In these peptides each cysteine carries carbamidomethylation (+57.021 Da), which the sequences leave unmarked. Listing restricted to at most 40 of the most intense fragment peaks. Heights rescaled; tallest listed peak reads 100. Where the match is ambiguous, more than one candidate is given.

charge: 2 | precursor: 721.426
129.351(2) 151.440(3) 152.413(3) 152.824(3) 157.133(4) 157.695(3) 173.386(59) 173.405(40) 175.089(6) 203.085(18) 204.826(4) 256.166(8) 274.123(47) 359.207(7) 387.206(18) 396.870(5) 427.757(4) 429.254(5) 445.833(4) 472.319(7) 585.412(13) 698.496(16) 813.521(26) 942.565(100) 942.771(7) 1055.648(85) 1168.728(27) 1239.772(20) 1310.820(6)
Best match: MAALIEDLLLLAR
ID confidence: almost certain, 99%
PTMs: none
Theoretical neutral mass: 1440.8374 Da
Matched intensity: 72%
Organism: Ferrimicrobium acidiphilum
Interpreted peaks:
472.319 → y4
585.412 → y5
698.496 → y6
813.521 → y7
942.565 → y8
1055.648 → y9
1168.728 → y10
1239.772 → y11
1310.820 → y12
203.085 → b2
274.123 → b3
387.206 → b4
175.089 → a2
256.166 → int AAL

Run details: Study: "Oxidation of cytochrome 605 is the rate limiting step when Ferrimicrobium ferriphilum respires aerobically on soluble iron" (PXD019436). Source organism: Ferrimicrobium acidiphilum DSM 19497. Recorded for this sample: run type: fraction series; strain: DSM 19497; material: cells; fraction: basic reverse phase fraction 06. Digestion was done with trypsin. The peptide ions were fragmented by HCD; the mass spectrometer was Orbitrap Fusion.